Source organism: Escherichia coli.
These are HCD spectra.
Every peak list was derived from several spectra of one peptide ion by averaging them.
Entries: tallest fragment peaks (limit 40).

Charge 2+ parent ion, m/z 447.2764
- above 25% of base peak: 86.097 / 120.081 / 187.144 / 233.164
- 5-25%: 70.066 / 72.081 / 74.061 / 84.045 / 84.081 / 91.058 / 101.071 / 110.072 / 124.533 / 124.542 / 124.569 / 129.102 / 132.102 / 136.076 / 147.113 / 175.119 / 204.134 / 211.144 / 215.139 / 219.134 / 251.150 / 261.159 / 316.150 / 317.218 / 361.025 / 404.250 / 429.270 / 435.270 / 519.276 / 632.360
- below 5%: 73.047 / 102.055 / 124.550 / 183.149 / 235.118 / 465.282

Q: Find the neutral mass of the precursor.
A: 892.538 Da, which is the difference m/z − 1.00728 multiplied by 2.

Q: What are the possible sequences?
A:
* TLLHPLSL	99%

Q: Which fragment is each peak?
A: immonium P = 70.066; a1 = 74.061; immonium L/I = 86.097; immonium H = 110.072; y1 = 132.102; a2 = 187.144; b2 = 215.139; y2 = 219.134; y4 = 429.270; b4 = 465.282